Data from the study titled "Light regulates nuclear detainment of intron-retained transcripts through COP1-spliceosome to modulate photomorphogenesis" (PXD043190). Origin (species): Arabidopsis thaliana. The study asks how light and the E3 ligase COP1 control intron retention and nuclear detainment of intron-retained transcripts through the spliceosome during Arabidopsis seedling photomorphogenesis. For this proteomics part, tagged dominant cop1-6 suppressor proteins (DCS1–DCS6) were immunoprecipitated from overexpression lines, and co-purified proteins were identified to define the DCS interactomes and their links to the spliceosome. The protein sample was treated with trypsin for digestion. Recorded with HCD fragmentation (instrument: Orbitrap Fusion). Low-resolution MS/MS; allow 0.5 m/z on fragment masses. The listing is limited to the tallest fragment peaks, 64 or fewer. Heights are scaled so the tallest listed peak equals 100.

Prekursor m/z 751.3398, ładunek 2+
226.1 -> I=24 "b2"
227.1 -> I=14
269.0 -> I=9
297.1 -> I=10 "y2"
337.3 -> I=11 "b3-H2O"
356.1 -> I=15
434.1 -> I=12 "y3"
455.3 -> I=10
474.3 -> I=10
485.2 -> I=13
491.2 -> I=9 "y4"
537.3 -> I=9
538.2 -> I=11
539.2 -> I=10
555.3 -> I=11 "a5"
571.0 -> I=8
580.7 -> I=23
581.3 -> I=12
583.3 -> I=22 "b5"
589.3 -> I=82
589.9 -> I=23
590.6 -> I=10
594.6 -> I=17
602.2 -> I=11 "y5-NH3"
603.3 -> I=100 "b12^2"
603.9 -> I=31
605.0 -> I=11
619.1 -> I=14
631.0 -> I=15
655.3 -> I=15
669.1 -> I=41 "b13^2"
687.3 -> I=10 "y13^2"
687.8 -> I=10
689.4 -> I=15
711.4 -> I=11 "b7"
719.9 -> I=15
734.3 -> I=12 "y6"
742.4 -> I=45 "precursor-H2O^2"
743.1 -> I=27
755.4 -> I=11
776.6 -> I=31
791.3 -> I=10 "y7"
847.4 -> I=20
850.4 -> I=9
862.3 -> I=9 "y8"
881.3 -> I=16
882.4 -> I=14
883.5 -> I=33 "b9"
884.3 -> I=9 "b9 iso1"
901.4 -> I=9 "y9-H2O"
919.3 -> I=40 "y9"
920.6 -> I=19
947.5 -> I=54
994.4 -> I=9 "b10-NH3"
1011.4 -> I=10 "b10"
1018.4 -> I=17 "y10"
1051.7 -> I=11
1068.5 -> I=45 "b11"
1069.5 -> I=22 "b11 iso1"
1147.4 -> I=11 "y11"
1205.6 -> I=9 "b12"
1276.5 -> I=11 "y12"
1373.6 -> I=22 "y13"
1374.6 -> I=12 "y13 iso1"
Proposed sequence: KPEEVGAGDQGHMF, probability 99%
PTMs: none
Theoretical neutral mass: 1500.6667 Da
Precursor mass error: -1.1 ppm
Cleavages seen: 13 of 13
From protein: S-adenosylmethionine synthase 4 (METK4, Q9LUT2)
Organism: Arabidopsis thaliana
Observed mass: 1500.665 Da
Order not shown by the fragments: none